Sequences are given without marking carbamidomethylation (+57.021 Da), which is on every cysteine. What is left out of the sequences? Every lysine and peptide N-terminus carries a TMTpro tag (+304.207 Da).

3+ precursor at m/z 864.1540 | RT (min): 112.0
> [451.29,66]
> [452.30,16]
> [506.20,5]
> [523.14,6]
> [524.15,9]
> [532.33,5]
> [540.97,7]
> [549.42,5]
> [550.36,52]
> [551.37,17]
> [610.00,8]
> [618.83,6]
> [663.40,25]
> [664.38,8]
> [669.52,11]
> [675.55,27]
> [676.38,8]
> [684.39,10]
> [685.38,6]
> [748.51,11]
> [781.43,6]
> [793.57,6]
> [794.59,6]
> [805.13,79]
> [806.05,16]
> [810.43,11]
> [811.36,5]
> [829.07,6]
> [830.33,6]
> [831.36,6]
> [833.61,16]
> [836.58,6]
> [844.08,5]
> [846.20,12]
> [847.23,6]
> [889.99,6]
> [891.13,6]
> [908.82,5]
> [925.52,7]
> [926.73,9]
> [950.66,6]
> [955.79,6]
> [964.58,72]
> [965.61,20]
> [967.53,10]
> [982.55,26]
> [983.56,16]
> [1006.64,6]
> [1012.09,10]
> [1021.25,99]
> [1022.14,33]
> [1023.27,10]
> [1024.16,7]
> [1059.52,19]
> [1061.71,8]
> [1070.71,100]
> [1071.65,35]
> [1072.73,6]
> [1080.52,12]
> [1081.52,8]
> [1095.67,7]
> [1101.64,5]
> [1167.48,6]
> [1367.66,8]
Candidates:
- IM(+15.99)CEILSSLQIGDFLVK - 99%
Elemental formula: C104[13C]14H198N22[15N]4O33S2; Precursor mass error: -0.2 ppm; Share of listed intensity explained: 70%; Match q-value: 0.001; Species: Homo sapiens; Order taken from the database: I1-I5, S8-L9
Explained peaks: y1 451.29 | y2 550.36 | y3 663.40 | y4 810.43 | y5 925.52 | y6 982.55 | y7 1095.67 | b5 967.53 | b6 1080.52 | b7 1167.48 | b9 1367.66 | b9^2 684.39 | b10^2 748.51 | b11^2 805.13 | b12^2 833.61 | b14^2 964.58 | b15^2 1021.25 | b16^2 1070.71 | y2-18 532.33 | y4-17 793.57 | b8-18^2 618.83 | b9-18^2 675.55 | b15-18^2 1012.09 | b16-18^2 1061.71 | y1+i 452.30 | y2+i 551.37 | y3+i 664.38 | y4+i 811.36 | y6+i 983.56 | b6+i 1081.52

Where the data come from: The origin of the sample is Homo sapiens. Recorded for this sample: material: retina (macular punch inferior to fovea); mixed in multiplex: post-mortem interval 12 h and 18 h, 7 donors; fraction: high pH fraction 34% acetonitrile. The enzyme used for digestion was trypsin. Fragmentation was carried out by CID, with Orbitrap Eclipse as the instrument. Fragment tolerance: 0.5 m/z.